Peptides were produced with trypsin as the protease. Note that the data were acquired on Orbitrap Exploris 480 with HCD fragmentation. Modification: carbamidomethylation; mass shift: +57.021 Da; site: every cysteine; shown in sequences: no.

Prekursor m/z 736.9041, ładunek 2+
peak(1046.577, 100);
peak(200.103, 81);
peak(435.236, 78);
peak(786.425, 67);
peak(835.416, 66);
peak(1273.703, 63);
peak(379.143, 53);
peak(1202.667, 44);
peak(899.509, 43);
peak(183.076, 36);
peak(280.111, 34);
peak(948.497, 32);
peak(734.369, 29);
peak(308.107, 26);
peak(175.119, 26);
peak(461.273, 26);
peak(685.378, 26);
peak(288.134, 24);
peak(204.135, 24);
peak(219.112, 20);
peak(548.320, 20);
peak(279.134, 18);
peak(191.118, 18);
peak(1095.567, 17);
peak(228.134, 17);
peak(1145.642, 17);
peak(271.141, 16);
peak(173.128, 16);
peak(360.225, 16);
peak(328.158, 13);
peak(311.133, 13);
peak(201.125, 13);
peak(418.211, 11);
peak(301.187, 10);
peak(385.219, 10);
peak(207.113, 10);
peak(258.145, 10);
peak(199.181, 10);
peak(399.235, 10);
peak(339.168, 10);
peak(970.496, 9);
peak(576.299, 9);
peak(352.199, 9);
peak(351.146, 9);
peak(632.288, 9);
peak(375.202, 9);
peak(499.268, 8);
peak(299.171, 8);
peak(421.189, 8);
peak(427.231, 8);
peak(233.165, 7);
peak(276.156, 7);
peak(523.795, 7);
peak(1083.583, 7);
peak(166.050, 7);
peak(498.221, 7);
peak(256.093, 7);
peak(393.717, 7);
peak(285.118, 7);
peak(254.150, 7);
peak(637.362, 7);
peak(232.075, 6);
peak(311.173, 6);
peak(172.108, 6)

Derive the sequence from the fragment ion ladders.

The precursor ion (m/z 736.9041, charge 2+) has a neutral mass of 1471.794 Da.

y fragments, read from the C-terminus, starting with one water and one proton (19.018):
y1 175.119: +156.101 = R
y3 435.236: +260.117 = possibly L/I + M(+15.99), or P + Y
y4 548.320: +113.084 = L/I
y5 685.378: +137.058 = H
y6 786.425: +101.047 = T
y7 899.509: +113.084 = L/I
y8 1046.577: +147.068 = F
y9 1145.642: +99.065 = V
y10 1202.667: +57.025 = G
y11 1273.703: +71.036 = A
From the final y ion to the full peptide (MH+): 199.10 = possibly A + Q

b series, N-terminal end first, starting from the mass of a proton (1.007):
b2 200.103: +199.096 = possibly A + Q
b3 271.141: +71.038 = A
b4 328.158: +57.017 = G
b5 427.231: +99.073 = V

So far the sequence reads (199.096 Da)AGVFLTHL(260.117 Da)R, with masses in place of the unread parts. Any L could be I.

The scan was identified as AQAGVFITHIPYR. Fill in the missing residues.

AQ weighs 199.096, for the gap of 199.096.
PY weighs 260.116, for the gap of 260.117.
Total: 1471.794 Da calculated, 1471.794 Da from the precursor.

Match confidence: high, 99%
Ions assigned: [(175.119, "y1"), (435.236, "y3"), (548.320, "y4"), (685.378, "y5"), (786.425, "y6"), (393.717, "y6^2"), (899.509, "y7"), (1046.577, "y8"), (523.795, "y8^2"), (1145.642, "y9"), (1202.667, "y10"), (1273.703, "y11"), (637.362, "y11^2"), (200.103, "b2"), (271.141, "b3"), (328.158, "b4"), (427.231, "b5"), (418.211, "y3-NH3"), (183.076, "b2-NH3"), (311.133, "b4-NH3"), (172.108, "a2"), (399.235, "a5"), (228.134, "AGV internal"), (352.199, "ITH internal"), (375.202, "AGVF internal"), (499.268, "FITH internal")]
Looks chimeric with: FACFITGTDTGVGK (2+), giving y2 204.135, b2 219.112, y4 360.225, b3 379.143, y5 461.273, y6 576.299, y8 734.369, y9 835.416, y10 948.497, y11 1095.567